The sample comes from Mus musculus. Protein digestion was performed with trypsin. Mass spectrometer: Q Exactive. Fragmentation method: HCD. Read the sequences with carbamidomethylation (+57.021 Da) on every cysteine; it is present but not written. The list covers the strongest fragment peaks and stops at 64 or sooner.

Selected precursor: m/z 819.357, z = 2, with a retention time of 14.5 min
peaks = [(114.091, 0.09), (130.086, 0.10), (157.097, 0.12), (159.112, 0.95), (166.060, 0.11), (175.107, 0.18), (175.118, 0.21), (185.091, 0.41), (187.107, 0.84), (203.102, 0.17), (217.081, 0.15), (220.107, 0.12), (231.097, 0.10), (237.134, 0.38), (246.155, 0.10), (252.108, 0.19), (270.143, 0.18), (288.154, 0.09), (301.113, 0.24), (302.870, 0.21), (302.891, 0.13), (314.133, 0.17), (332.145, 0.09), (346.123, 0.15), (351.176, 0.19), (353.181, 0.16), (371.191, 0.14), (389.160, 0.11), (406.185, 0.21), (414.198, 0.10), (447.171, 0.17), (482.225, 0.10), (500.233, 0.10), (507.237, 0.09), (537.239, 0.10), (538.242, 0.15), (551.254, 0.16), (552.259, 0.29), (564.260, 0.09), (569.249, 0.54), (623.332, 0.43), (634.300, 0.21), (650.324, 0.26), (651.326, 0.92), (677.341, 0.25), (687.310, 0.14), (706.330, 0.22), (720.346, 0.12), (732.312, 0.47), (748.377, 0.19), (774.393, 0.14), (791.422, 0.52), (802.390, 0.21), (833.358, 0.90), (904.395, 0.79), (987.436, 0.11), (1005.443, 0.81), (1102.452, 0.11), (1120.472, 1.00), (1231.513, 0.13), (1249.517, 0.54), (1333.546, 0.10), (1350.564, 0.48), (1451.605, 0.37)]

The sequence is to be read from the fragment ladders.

The neutral mass is 1636.699 Da for the 2+ precursor at m/z 819.357.

Start at 19.018 (water plus a proton) and follow the y series from the C-terminus:
y1 175.118: +156.100 = R
y2 246.155: +71.037 = A
y3 406.185: +160.030 = C(+57.02)
y4 569.249: +163.064 = Y
y5 732.312: +163.063 = Y
y6 833.358: +101.046 = T
y7 904.395: +71.037 = A
y8 1005.443: +101.048 = T
y9 1120.472: +115.029 = D
y10 1249.517: +129.045 = E
y11 1350.564: +101.047 = T
y12 1451.605: +101.041 = T
Subtract the last y ion from the whole peptide (MH+): 186.10 = possibly S + V (order not shown)

From a start of one proton (1.007), the b ions read from the N-terminal end:
b2 187.107: +186.100 = possibly S + V (order not shown)
b3 288.154: +101.047 = T

That gives <gap 186.100>TTEDTATYYCAR; these steps do not settle the rest.

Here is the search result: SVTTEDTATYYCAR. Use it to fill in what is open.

186.100 Da is SV, whose residues add up to 186.100.
The peptide's calculated mass is 1636.704 Da.

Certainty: confident
Fragment ions:
1120.472	y9
159.112	a2
833.358	y6
187.107	b2
1005.443	y8
904.395	y7
569.249	y4
1249.517	y10
1350.564	y11
732.312	y5
185.091	internal TT-H2O
1451.605	y12
406.185	y3
175.118	y1
175.107	internal TT-CO
270.143	b3-H2O
314.133	internal TTE-H2O
447.171	internal TTED
203.102	internal TT
217.081	internal DT
346.123	internal TED
371.191	b4-H2O
987.436	y8-H2O
389.160	y3-NH3
1102.452	y9-H2O
500.233	b5-H2O
231.097	internal TE
246.155	y2
288.154	b3
332.145	internal TTE